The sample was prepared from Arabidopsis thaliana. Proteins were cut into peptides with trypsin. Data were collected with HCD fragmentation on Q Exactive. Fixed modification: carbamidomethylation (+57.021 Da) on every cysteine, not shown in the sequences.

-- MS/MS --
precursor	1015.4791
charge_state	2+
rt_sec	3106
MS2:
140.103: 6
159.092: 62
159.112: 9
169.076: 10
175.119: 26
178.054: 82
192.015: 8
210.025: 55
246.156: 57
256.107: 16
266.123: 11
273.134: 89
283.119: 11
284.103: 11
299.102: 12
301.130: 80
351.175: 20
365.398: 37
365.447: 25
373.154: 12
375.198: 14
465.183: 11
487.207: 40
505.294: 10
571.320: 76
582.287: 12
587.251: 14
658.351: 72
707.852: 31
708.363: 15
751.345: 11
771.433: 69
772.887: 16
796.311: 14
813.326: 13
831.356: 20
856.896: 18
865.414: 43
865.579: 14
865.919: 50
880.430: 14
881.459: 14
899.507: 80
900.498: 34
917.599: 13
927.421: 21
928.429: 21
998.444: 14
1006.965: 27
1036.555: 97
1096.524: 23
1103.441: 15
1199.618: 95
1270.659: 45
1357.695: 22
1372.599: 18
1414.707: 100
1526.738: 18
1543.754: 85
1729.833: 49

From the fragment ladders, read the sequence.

The precursor ion at m/z 1015.4791 carries charge 2+, so its neutral mass is 2028.944 Da.

We read the y series from the C-terminus, starting from water plus a proton (19.018):
y1 175.119: +156.101 = R
y2 246.156: +71.037 = A
y3 375.198: +129.042 = E
y5 571.320: +196.122 = a gap that fits P + V (order open)
y6 658.351: +87.031 = S
y7 771.433: +113.082 = L/I
y8 899.507: +128.074 = Q
y9 1036.555: +137.048 = H
y10 1199.618: +163.063 = Y
y11 1270.659: +71.041 = A
y12 1357.695: +87.036 = S
y13 1414.707: +57.012 = G
y14 1543.754: +129.047 = E
y15 1729.833: +186.079 = W
From the end of the y ladder to the whole peptide (MH+): 300.12 = a gap that fits H + Y, or N + W (order open)

From the N-terminus, the b series, with one proton (1.007) as its origin:
b2 301.130: +300.123 = a gap that fits H + Y, or N + W (order open)
b3 487.207: +186.077 = W
b(n) 831.356: +344.149 = residues not identified by this step

Result: [300.123]WEGSAYHQLS[196.122]EAR, incomplete where a mass is shown. Read L as L or I.

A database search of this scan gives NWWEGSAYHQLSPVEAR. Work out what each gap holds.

The gap of 300.123 is NW, calculated 300.122.
The gap of 196.122 is PV, calculated 196.121.
The peptide's calculated mass is 2028.944 Da.

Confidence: near certain, 99%
Explained peaks: immonium W (159.092) | y1 (175.119) | y2 (246.156) | internal HQ (266.123) | a2 (273.134) | b2-H2O (283.119) | b2-NH3 (284.103) | b2 (301.130) | internal WEG (373.154) | y3 (375.198) | b3 (487.207) | y5 (571.320) | y6 (658.351) | y13^2 (707.852) | y7 (771.433) | b7-H2O (813.326) | b7 (831.356) | y15-NH3^2 (856.896) | y15^2 (865.414) | y15^2+i (865.919) | y8 (899.507) | b16^2 (928.429) | precursor-NH3^2 (1006.965) | y9 (1036.555) | y10 (1199.618) | y11 (1270.659) | y12 (1357.695) | b11 (1372.599) | y13 (1414.707) | y14-NH3 (1526.738) | y14 (1543.754) | y15 (1729.833)